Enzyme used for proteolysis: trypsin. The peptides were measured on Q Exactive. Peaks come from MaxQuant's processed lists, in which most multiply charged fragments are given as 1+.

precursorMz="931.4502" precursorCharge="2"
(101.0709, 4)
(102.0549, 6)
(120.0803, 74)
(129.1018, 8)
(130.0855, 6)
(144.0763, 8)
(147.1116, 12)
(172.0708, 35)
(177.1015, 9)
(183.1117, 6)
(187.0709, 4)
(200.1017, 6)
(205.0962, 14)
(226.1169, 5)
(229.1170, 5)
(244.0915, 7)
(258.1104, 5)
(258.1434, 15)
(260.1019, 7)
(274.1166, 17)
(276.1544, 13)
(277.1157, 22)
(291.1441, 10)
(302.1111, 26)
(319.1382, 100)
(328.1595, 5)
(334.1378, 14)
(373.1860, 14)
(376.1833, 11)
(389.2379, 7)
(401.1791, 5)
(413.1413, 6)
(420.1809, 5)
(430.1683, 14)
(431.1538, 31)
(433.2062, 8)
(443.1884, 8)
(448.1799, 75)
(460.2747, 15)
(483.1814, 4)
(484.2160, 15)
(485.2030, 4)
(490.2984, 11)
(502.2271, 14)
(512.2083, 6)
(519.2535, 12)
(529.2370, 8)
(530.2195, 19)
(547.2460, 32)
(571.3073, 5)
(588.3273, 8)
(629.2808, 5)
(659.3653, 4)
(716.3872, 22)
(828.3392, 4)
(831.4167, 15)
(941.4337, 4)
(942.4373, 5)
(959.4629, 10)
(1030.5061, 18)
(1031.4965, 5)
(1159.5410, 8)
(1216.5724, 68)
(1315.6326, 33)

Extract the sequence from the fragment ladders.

The precursor ion (m/z 931.4502, charge 2+) has a neutral mass of 1860.886 Da.

Stepping through the y ions from the C-terminus, beginning from water plus a proton (19.018):
y1 147.1116: +128.0938 = K
y2 276.1544: +129.0428 = E
y3 389.2379: +113.0835 = L/I
y4 460.2747: +71.0368 = A
y5 588.3273: +128.0526 = Q
y6 659.3653: +71.0380 = A
y7 716.3872: +57.0219 = G
y8 831.4167: +115.0295 = D
y9 959.4629: +128.0462 = Q
y10 1030.5061: +71.0432 = A
y11 1159.5410: +129.0349 = E
y12 1216.5724: +57.0314 = G
y13 1315.6326: +99.0602 = V
Gap between the last y ion and the whole peptide (MH+): 546.26 = residues not identified by this step

Take a proton (1.007) as the start and read the b series from the N-terminus:
b2 172.0708: +171.0635 = a gap that fits G + N (order open)
b3 319.1382: +147.0674 = F
b4 448.1799: +129.0417 = E
b5 547.2460: +99.0661 = V

These steps get as far as [171.0635]FEVVGEAQDGAQALEK, leaving the gaps open. L stands for leucine or isoleucine, which have the same mass.

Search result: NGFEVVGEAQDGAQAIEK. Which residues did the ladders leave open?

NG accounts for the 171.0635 gap (calc. 171.064).
The whole peptide comes to 1860.885 Da, against 1860.886 measured.

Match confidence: confident
Fragment assignments: immonium Q = 101.0709, immonium E = 102.0549, immonium F = 120.0803, y1-H2O = 129.1018, y1-NH3 = 130.0855, a2 = 144.0763, y1 = 147.1116, b2 = 172.0708, int. GF-CO = 177.1015, int. GE = 187.0709, int. AQ = 200.1017, int. GF = 205.0962, int. EV = 229.1170, int. QD = 244.0915, y2-H2O = 258.1434, y2 = 276.1544, int. FE = 277.1157, a3 = 291.1441, b3-NH3 = 302.1111, b3 = 319.1382, int. GAQA = 328.1595, int. GFE = 334.1378, int. FEV = 376.1833, y3 = 389.2379, b4-H2O = 430.1683, b4-NH3 = 431.1538, int. GFEV = 433.2062, b4 = 448.1799, y4 = 460.2747, a5 = 519.2535, b5-H2O = 529.2370, b5-NH3 = 530.2195, b5 = 547.2460, y5-NH3 = 571.3073, y5 = 588.3273, b6-NH3 = 629.2808, y6 = 659.3653, y7 = 716.3872, y8 = 831.4167, y9-NH3 = 942.4373, y9 = 959.4629, y10 = 1030.5061, y11 = 1159.5410, y12 = 1216.5724, y13 = 1315.6326